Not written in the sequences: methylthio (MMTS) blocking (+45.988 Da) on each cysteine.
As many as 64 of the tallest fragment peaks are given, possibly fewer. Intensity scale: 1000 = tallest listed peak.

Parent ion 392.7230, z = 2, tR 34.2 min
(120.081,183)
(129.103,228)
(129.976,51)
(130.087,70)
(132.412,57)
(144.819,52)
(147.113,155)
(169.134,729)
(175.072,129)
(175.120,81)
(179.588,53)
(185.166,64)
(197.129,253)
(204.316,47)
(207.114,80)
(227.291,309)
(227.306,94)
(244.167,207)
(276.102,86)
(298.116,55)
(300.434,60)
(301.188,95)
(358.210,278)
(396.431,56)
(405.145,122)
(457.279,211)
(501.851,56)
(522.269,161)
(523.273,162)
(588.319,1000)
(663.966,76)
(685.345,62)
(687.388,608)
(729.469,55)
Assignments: 129.103 is y(1)-H2O | 130.087 is y(1)-NH3 | 147.113 is y(1) | 169.134 is a(2) | 197.129 is b(2) | 244.167 is y(2) | 301.188 is y(3) | 358.210 is y(4) | 457.279 is y(5) | 523.273 is b(6)-H2O | 588.319 is y(6) | 687.388 is y(7)
Top hit: PVMVGGPK - 99%
Mods: none
Precursor mass error: +0.2 ppm
Cleavages seen: 7 of 7
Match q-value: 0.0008
Measured neutral mass: 783.431 Da
Stretches of unproven order: none

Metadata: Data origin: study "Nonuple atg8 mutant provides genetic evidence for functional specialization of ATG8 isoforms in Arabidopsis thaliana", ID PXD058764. The sample under study is from Arabidopsis thaliana. Recorded for this sample: strain: Col-0; material: seedlings, 7-day-old; extract: streptavidin pull-down of biotinylated proteins, on-bead trypsin digest. Protease: trypsin. Instrument: Orbitrap Exploris 480 (fragmentation by HCD).